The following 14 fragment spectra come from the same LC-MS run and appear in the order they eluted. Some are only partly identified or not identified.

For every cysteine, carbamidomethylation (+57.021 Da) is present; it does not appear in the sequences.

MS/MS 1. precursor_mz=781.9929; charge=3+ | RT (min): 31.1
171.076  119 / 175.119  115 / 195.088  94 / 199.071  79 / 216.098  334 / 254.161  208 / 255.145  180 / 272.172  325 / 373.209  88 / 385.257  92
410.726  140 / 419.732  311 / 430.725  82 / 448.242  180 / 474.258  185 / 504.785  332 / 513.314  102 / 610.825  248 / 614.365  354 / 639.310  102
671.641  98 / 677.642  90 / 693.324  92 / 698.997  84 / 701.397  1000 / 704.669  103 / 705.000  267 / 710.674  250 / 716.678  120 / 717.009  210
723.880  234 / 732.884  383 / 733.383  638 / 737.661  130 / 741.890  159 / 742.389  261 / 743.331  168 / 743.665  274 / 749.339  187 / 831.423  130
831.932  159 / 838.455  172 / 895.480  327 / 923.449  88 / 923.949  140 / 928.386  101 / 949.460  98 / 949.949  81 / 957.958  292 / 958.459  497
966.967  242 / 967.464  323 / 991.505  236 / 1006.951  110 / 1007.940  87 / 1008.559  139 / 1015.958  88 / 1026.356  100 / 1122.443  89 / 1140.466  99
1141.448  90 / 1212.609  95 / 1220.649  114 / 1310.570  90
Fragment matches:
175.12: y1
272.17: y2
385.26: y3
513.31: y4
614.37: y5
701.40: y6
838.46: y7
419.73: y7^2+
895.48: y8
448.24: y8^2+
1008.56: y9
504.79: y9^2+
1220.65: y11
610.83: y11^2+
216.10: b2
254.16: y2-H2O
255.15: y2-NH3
410.73: y7-H2O^2+
831.42: y15-H3PO4^2+
1015.96: y18-H3PO4^2+
199.07: b2-NH3
1026.36: b9-H3PO4
749.34: parent-H3PO4^3+
195.09: int(GH)
831.93: y15-H3PO4^2+ 13C
Sequence: TNS[+79.9663]SDSERS[+79.9663]PDLGHSTQIPR [40%] / TNSS[+79.9663]DSERS[+79.9663]PDLGHSTQIPR [40%] / TNS[+79.9663]SDS[+79.9663]ERSPDLGHSTQIPR [5%] / TNSS[+79.9663]DS[+79.9663]ERSPDLGHSTQIPR [5%]

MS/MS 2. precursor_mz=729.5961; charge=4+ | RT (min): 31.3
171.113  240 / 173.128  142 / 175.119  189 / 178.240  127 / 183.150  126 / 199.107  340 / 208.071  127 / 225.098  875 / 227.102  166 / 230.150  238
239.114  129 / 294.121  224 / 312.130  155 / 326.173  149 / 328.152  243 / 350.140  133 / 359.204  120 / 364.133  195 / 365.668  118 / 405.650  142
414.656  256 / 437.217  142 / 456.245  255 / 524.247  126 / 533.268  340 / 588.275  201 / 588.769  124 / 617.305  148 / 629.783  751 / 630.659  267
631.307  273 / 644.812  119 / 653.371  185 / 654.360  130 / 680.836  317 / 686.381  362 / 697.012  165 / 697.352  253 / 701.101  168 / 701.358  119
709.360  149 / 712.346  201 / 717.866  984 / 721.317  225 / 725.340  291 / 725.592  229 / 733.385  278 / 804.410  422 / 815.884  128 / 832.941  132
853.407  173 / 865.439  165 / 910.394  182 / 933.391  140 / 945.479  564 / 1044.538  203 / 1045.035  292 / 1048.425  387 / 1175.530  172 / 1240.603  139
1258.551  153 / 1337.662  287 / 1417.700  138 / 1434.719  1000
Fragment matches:
653.37: y5
1240.60: y10
1337.66: y11
1434.72: y12
717.87: y12^2+
945.48: y16^2+
630.66: y16^3+
1044.54: y18^2+
225.10: b2
312.13: b3
414.66: b7^2+
1417.70: y12-NH3
709.36: y12-NH3^2+
294.12: b3-H2O
365.67: b7-H3PO4^2+
405.65: b7-H2O^2+
725.34: parent-NH3^4+
328.15: int(TPE)
456.25: int(PETK)
725.59: parent-NH3^4+ 13C
1045.04: y18^2+ 13C
Sequence: SHSPTHT[+79.9663]PTPETKPPTEDELHQQIK [35%] / SHSPT[+79.9663]HTPTPETKPPTEDELHQQIK [30%] / SHS[+79.9663]PTHTPTPETKPPTEDELHQQIK [25%]

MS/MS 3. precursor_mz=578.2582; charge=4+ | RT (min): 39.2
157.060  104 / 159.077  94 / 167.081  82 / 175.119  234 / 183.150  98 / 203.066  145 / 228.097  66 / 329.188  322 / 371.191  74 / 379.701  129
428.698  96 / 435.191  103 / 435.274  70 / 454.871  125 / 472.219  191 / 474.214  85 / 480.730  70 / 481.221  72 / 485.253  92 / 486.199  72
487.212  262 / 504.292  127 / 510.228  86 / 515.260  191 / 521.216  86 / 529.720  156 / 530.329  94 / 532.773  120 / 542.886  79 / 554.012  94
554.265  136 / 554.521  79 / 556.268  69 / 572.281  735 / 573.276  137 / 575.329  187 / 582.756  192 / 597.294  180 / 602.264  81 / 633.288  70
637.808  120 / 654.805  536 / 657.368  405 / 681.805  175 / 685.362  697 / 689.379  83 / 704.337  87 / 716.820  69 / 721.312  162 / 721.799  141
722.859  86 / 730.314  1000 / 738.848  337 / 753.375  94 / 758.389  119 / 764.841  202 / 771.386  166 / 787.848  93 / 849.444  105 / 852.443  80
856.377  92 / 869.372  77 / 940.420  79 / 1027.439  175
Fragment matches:
175.12: y1
485.25: y3
572.28: y4
869.37: y6
435.19: y6^2+
940.42: y7
1027.44: y8
582.76: y9^2+
633.29: y10^2+
681.81: y11^2+
454.87: y11^3+
542.89: y13^3+
481.22: b14^3+
764.84: y13-H3PO4^2+
554.27: b6-NH3
Sequence: GSRVNGLPS[+79.9663]PTHSAHCSFYR [85%]
Modified residues: phosphorylation on S9

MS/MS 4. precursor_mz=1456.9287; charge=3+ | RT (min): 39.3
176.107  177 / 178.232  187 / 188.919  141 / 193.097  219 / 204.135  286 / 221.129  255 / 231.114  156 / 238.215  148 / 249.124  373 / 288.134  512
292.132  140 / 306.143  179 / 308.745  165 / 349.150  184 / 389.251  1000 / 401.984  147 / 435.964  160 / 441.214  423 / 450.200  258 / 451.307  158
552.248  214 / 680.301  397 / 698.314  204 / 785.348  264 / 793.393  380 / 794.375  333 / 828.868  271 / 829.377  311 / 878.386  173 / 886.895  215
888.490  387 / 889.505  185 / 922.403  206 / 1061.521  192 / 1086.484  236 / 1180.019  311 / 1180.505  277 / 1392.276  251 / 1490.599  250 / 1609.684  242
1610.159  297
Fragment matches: no ion series assigned
Sequence: not identified

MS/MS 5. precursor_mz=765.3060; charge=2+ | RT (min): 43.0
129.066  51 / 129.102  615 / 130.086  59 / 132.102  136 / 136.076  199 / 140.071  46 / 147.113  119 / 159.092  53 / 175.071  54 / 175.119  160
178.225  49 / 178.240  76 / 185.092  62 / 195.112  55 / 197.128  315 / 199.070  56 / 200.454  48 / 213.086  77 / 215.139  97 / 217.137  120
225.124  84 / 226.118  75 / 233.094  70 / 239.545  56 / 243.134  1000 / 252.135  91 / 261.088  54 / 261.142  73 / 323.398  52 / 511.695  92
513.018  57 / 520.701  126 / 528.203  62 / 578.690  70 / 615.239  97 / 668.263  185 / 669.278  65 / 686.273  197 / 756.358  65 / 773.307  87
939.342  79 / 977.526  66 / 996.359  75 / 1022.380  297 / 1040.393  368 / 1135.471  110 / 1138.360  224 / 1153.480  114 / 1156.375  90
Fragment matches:
132.10: y1
261.14: y2
175.07: b2
528.20: b5
615.24: b6
686.27: b7
773.31: b8
1156.38: b11
578.69: b11^2+
243.13: y2-H2O
668.26: b7-H2O
1138.36: b11-H2O
Sequence: SSESHSASS[+79.9663]DTIEL [85%] / SSESHSAS[+79.9663]SDTIEL [10%]
Modified residues: phosphorylation on S9

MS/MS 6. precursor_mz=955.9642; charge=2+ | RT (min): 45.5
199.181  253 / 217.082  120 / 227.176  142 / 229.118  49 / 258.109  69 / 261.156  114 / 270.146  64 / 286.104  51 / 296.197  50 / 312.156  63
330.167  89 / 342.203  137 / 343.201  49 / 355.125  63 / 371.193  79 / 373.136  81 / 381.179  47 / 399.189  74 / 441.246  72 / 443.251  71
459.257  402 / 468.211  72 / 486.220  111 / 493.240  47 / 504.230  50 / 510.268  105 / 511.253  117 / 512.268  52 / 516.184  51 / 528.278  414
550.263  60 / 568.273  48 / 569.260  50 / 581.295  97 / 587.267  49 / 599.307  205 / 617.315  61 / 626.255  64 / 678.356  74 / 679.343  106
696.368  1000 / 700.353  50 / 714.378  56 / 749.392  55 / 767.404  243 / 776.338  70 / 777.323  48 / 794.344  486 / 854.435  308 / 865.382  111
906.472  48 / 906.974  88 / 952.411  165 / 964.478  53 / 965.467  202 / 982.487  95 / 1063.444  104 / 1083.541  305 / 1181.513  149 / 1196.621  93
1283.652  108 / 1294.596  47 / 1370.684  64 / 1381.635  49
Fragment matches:
261.16: y2
459.26: y4
626.26: y5
794.34: y7
865.38: y8
952.41: y9
1181.51: y11
1294.60: y12
1381.64: y13
227.18: b2
342.20: b3
443.25: b4
617.32: b6
441.25: y4-H2O
528.28: y5-H3PO4
696.37: y7-H3PO4
776.34: y7-H2O
777.32: y7-NH3
767.40: y8-H3PO4
854.44: y9-H3PO4
982.49: y10-H3PO4
1063.44: y10-NH3
1083.54: y11-H3PO4
1283.65: y13-H3PO4
1370.68: y14-H3PO4
512.27: b5-H2O
599.31: b6-H2O
1196.62: b12-H2O
199.18: a2
906.97: parent-H3PO4^2+
217.08: int(DT)
229.12: int(LD)
312.16: int(LDT-H2O)
330.17: int(LDT)
343.20: int(LTQ)
Sequence: ILDTSSLTQSAPAS[+79.9663]PTNK [98%]
Modified residues: phosphorylation on S14

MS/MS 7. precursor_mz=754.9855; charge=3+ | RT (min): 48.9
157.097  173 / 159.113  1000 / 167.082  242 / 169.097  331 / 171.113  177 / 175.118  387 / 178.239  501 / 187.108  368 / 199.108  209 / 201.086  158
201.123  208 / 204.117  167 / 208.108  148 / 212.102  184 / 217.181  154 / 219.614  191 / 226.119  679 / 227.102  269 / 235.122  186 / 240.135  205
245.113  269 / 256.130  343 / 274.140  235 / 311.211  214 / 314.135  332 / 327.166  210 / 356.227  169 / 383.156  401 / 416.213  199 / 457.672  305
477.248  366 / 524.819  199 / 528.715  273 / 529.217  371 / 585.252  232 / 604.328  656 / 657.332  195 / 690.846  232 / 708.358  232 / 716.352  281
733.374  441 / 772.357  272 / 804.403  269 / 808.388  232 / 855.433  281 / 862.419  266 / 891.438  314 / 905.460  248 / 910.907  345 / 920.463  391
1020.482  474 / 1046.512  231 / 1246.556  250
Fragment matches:
604.33: y6
733.37: y7
804.40: y8
891.44: y9
1020.48: y10
187.11: b2
274.14: b3
716.35: y7-NH3
910.91: y17-H3PO4^2+
169.10: b2-H2O
256.13: b3-H2O
327.17: b4-H2O
159.11: a2
Sequence: SVSAPQIS[+79.9663]S[+79.9663]PEESAEGADTIK [80%] / SVS[+79.9663]APQISS[+79.9663]PEESAEGADTIK [5%]

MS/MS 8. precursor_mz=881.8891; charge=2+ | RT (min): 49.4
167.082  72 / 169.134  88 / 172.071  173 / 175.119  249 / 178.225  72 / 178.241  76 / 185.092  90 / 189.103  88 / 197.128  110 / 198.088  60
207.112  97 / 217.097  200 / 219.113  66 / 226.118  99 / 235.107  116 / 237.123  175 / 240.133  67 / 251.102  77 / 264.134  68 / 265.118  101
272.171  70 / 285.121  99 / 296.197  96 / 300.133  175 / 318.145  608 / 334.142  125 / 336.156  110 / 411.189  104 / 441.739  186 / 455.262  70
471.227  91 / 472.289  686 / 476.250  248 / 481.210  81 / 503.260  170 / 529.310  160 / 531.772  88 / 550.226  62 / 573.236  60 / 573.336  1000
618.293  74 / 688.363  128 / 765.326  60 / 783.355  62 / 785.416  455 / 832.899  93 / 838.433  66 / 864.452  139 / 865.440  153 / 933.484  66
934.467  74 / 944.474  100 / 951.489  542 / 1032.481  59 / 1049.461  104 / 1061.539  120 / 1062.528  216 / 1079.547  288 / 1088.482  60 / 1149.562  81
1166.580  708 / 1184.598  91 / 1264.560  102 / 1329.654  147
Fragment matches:
175.12: y1
472.29: y4
573.34: y5
688.36: y6
785.42: y7
441.74: y8^2+
1049.46: y9
1264.56: y11
235.11: b2
336.16: b3
455.26: y4-NH3
864.45: y8-H2O
865.44: y8-NH3
951.49: y9-H3PO4
476.25: y9-H3PO4^2+
1079.55: y10-H3PO4
1166.58: y11-H3PO4
1329.65: y12-H3PO4
217.10: b2-H2O
318.15: b3-H2O
481.21: b4-H2O
207.11: a2
832.90: parent-H3PO4^2+
167.08: int(PS-H2O)
185.09: int(PS)
237.12: int(TY-CO)
251.10: int(YS)
265.12: int(TY)
411.19: int(PPDT)
Sequence: FSTYSQS[+79.9663]PPDTPSLR [99%]
Modified residues: phosphorylation on S7

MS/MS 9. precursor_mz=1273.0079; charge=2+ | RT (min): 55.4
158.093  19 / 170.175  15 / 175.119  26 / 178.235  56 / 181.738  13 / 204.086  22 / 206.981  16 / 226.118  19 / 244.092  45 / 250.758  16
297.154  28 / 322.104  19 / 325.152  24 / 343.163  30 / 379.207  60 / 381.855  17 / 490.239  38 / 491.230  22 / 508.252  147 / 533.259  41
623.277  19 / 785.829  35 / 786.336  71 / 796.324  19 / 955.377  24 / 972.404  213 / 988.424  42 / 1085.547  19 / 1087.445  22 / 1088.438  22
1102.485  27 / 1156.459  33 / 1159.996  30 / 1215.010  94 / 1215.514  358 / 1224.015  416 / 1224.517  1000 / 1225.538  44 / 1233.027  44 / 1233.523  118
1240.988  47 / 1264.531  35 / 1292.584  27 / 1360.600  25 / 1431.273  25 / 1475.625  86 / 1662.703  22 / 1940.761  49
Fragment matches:
175.12: y1
379.21: y3
508.25: y4
623.28: y5
786.34: y6
972.40: y8
1087.45: y9
244.09: b2
343.16: b3
158.09: y1-NH3
490.24: y4-H2O
491.23: y4-NH3
955.38: y8-NH3
1156.46: y10-H3PO4
785.83: y13-H3PO4^2+
988.42: y16-H3PO4^2+
1102.49: y18-H3PO4^2+
325.15: b3-H2O
1360.60: b11-H3PO4
1475.63: b12-H3PO4
1224.02: parent-H3PO4^2+
1224.52: parent-H3PO4^2+ 13C
Sequence: ENVEYIEREES[+79.9663]DGEYDEFGR [99%]
Modified residues: phosphorylation on S11

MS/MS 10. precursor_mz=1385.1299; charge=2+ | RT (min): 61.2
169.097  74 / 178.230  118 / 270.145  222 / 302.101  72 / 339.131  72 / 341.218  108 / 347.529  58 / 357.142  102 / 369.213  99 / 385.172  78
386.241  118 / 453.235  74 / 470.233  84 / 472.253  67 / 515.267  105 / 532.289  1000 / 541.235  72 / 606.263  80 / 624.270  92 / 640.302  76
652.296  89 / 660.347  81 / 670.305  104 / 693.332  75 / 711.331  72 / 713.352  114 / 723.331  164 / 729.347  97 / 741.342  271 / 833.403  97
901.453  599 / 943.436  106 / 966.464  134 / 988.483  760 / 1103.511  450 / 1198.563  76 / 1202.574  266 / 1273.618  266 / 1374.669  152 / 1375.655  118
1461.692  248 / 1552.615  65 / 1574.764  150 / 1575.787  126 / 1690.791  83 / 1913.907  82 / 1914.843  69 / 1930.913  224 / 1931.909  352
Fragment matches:
532.29: y4
660.35: y5
901.45: y8
988.48: y9
1103.51: y10
1202.57: y11
1273.62: y12
1374.67: y13
1461.69: y14
1930.91: y19
270.15: b3-H3PO4
369.21: b4-H3PO4
670.31: b7-H3PO4
741.34: b8-H3PO4
169.10: int(AP)
302.10: int(EGD)
357.14: int(PGSD)
1931.91: y19 13C
Sequence: TVS[+79.9663]VEGDAPGSDLSTAVDSPGSQPPYR [60%] / T[+79.9663]VSVEGDAPGSDLSTAVDSPGSQPPYR [25%]

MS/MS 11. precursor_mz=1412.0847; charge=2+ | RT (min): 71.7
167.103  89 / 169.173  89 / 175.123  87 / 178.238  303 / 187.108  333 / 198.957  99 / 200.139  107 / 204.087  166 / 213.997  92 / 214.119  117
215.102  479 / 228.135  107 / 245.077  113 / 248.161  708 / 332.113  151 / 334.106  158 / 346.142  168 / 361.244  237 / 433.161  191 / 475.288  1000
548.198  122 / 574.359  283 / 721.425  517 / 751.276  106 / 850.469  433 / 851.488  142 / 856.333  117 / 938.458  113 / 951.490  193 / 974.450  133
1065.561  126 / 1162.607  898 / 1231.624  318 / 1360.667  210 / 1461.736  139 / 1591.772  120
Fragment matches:
248.16: y2
361.24: y3
475.29: y4
574.36: y5
721.43: y6
850.47: y7
1065.56: y9
1162.61: y10
215.10: b2
346.14: b3
548.20: b5
1231.62: y11-H3PO4
1360.67: y12-H3PO4
1461.74: y13-H3PO4
974.45: y17-H3PO4^2+
187.11: a2
200.14: int(NI-CO)
214.12: int(VN)
228.14: int(NI)
245.08: int(DE)
334.11: int(MSD)
Sequence: DVMSDETNNEETES[+79.9663]PSQEFVNITK [98%]
Modified residues: phosphorylation on S14

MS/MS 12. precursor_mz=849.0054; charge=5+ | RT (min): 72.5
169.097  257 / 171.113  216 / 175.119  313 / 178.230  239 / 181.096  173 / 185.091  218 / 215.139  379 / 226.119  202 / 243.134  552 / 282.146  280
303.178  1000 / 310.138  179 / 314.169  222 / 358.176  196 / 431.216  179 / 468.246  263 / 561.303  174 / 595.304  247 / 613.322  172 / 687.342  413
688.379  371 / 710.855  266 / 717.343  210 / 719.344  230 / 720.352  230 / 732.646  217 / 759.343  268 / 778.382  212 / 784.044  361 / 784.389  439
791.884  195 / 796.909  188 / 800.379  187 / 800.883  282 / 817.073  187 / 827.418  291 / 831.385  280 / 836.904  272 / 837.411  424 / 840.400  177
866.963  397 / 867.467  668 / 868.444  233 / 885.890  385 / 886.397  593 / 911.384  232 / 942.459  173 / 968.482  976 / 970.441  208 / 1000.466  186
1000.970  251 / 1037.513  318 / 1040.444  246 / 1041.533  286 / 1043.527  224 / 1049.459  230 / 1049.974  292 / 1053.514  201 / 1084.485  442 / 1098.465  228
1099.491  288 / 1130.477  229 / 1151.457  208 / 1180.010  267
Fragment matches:
175.12: y1
303.18: y2
687.34: y6
968.48: y9
759.34: y13^2+
1098.47: y19^2+
732.65: y19^3+
243.13: b2
314.17: b3
595.30: b6
1037.51: y10-H3PO4
885.89: y16-H3PO4^2+
1049.46: y19-H3PO4^2+
215.14: a2
282.15: int(PPS)
358.18: int(PPY)
886.40: y16-H3PO4^2+ 13C
Sequence: LEAPPSPSLGSGLGSKPLPPYPTEPSS[+79.9663]PERS[+79.9663]PPSPATDQR [60%] / LEAPPSPSLGSGLGSKPLPPYPTEPS[+79.9663]SPERS[+79.9663]PPSPATDQR [25%]

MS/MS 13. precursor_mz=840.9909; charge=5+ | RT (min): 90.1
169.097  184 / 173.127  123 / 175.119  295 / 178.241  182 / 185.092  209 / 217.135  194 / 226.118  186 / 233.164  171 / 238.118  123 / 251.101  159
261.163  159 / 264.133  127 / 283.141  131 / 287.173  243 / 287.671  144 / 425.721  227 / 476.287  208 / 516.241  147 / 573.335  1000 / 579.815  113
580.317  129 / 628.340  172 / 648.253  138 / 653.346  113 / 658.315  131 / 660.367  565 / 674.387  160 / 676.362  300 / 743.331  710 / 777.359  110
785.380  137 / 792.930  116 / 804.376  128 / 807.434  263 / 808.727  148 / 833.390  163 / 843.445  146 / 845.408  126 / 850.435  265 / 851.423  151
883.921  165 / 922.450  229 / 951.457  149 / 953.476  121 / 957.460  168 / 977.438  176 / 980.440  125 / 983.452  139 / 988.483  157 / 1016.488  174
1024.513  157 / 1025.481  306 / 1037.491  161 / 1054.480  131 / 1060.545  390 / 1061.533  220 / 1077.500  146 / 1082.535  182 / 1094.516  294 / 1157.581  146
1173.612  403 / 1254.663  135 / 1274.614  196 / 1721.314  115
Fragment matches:
175.12: y1
476.29: y4
573.34: y5
287.17: y5^2+
660.37: y6
807.43: y7
1037.49: y9
674.39: b6
1173.61: b11
980.44: y17-H3PO4^2+
Sequence: VKEFGISPSDIPFSQGGGSRPDLS[+79.9663]PSYDYDDFSPSITR [40%] / VKEFGISPSDIPFS[+79.9663]QGGGSRPDLSPSYDYDDFSPSITR [10%] / VKEFGISPSDIPFSQGGGSRPDLSPSY[+79.9663]DYDDFSPSITR [10%] / VKEFGISPSDIPFSQGGGSRPDLSPS[+79.9663]YDYDDFSPSITR [10%]

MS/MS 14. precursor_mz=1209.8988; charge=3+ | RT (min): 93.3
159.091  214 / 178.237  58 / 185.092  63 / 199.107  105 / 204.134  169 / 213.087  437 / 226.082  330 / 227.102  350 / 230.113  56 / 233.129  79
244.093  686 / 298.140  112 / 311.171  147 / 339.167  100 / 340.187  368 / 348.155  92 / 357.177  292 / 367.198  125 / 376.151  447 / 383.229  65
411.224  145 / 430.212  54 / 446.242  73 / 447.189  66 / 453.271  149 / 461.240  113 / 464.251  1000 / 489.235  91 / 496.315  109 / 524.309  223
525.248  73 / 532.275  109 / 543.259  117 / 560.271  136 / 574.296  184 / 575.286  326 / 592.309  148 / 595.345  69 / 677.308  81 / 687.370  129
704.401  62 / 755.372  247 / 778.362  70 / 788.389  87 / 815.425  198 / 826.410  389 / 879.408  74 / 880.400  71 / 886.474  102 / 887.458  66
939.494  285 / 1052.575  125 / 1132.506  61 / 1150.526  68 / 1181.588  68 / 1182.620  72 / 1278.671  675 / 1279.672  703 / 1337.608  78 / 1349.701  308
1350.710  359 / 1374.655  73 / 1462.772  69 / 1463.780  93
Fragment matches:
204.13: y2
367.20: y3
464.25: y4
592.31: y5
755.37: y6
826.41: y7
939.49: y8
1052.58: y9
1278.67: y11
1349.70: y12
244.09: b2
357.18: b3
543.26: b4
446.24: y4-H2O
575.29: y5-NH3
226.08: b2-H2O
339.17: b3-H2O
525.25: b4-H2O
185.09: int(PD-CO)
199.11: int(PE-CO)
213.09: int(PD)
227.10: int(PE)
298.14: int(APE)
340.19: int(PEI)
376.15: int(PDY)
411.22: int(IAPE)
453.27: int(PEII)
489.24: int(PDYI)
524.31: int(PEIIA)
560.27: int(PDYIA)
687.37: int(PEIIAY)
159.09: imm(W)
1279.67: y11 13C
1350.71: y12 13C
Sequence: ENIWDGVTTKTFCGT[+79.9663]PDYIAPEIIAYQPYGK [45%] / ENIWDGVT[+79.9663]TKTFCGTPDYIAPEIIAYQPYGK [15%] / ENIWDGVTT[+79.9663]KTFCGTPDYIAPEIIAYQPYGK [10%] / ENIWDGVTTKT[+79.9663]FCGTPDYIAPEIIAYQPYGK [10%]

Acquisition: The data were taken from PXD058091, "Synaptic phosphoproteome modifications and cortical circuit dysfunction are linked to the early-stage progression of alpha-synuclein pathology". Biological source: Mus musculus. The sample: strain: C57; material: sensorimotor cortex homogenate; treatment: monomeric alpha-synuclein (control); time: 3 months post-injection; extract: phosphopeptide enrichment (PolyMAC). The protein sample was treated with trypsin for digestion. Instrument: Orbitrap Fusion Lumos; fragmentation: HCD.